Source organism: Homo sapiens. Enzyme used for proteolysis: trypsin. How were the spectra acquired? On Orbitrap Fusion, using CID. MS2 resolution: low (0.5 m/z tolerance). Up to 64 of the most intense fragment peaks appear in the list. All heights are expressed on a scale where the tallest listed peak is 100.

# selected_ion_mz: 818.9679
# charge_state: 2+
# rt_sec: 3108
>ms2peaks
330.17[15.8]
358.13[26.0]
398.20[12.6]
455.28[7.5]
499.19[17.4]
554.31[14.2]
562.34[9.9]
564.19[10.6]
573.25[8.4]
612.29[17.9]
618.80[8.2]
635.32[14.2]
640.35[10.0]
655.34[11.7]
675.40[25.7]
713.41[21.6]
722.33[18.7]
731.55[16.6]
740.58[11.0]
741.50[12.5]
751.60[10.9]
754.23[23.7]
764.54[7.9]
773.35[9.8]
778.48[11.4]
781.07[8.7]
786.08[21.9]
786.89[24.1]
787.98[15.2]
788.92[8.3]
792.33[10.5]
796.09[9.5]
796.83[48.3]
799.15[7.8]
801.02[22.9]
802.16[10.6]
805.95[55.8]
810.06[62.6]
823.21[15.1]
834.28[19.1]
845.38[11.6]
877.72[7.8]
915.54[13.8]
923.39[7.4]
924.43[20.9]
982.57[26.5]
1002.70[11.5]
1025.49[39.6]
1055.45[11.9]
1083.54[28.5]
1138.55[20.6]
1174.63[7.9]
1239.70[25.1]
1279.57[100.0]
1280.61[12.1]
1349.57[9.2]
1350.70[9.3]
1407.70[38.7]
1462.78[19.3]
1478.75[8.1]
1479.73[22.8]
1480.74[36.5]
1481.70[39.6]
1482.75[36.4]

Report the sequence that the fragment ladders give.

The neutral mass calculated from the precursor m/z 818.9679 and charge 2+ is 1635.921 Da.

y ladder (C-terminus first), start = water + proton (19.018):
y? 731.55: +712.53 = a gap, left open
y? 845.38: +113.83 = N
y? 982.57: +137.19 = H
y? 1083.54: +100.97 = T
y? 1279.57: +196.03 = possibly P + V (order not shown)
y? 1350.70: +71.13 = A
MH+ - last y ion: 286.23 = G with the terminal +229.16

The b series goes from the N-terminus, and its starting value is a proton (1.007):
b? 358.13: +357.12 = possibly Q, or A + G, after taking off the terminal +229.16 (order not shown)
b? 455.28: +97.15 = P
b? 554.31: +99.03 = V
b? 655.34: +101.03 = T
b? 792.33: +136.99 = H
b? 1349.57: +557.24 = a gap, left open
b? 1462.78: +113.21 = L/I
The gap from the last b ion to the whole peptide (MH+, less water) is 156.14, which corresponds to R

Joining the ladders at b 1349.57 and y 731.55: 443.18 = a gap, left open

Reading, N- to C-terminus: [TMT6plex]-GAPVTHN{443.18}LR (unresolved stretches are given as masses). L is written for L/I.

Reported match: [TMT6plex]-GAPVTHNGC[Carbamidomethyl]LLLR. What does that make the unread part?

443.18 Da is GC[Carbamidomethyl]LL, whose residues add up to 443.220.
Calculated mass 1635.908 Da; observed 1635.921 Da.

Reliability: good, 90%
Interpreted peaks:
ion	m/z
a2+	330.17
b2+	358.13
b3+	455.28
b4+	554.31
y11++	640.35
b5+	655.34
y6+	731.55
a6+	764.54
b6+	792.33
precursor-H2O++	810.06
y7+	845.38
y8+	982.57
y9+	1083.54
y11+	1279.57
y11+ M+1	1280.61
b11+	1349.57
y12+	1350.70
b12+	1462.78